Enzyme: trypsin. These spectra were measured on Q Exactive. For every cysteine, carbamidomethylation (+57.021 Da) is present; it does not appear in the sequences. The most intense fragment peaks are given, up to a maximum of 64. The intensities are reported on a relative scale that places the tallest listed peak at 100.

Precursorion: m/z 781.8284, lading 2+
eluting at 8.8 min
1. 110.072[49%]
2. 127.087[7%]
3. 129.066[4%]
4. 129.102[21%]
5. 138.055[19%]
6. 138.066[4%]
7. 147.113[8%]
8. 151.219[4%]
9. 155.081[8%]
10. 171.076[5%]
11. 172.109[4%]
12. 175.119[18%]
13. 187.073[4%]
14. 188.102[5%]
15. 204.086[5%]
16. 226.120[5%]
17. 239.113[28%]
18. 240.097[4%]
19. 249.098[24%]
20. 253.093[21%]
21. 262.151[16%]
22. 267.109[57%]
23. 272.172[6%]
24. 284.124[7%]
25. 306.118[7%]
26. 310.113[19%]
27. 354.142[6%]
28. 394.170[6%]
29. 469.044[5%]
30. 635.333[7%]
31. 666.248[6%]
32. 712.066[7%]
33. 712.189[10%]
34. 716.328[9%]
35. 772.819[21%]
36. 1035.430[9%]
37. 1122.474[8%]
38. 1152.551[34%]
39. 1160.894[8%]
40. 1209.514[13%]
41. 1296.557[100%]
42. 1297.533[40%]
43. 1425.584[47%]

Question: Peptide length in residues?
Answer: 14 residues in total.

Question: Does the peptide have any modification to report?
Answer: No modification to report.

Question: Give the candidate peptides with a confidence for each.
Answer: HESSSSMTSHTESR
Confidence in the match: 0.99

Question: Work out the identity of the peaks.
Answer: 110.072 H immonium | 175.119 y1+ | 239.113 a2+ | 249.098 b2-H2O+ | 262.151 y2+ | 267.109 b2+ | 354.142 b3+ | 716.328 y6+ | 772.819 p-H2O++ | 1122.474 y10+ | 1209.514 y11+ | 1296.557 y12+ | 1425.584 y13+

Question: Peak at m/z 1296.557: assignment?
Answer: The peak at m/z 1296.557 is assigned to y12+, which represents the last 12 residues (SSSSMTSHTESR), charge 1+.

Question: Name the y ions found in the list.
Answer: y1, y2, y6, y10, y11, y12 and y13.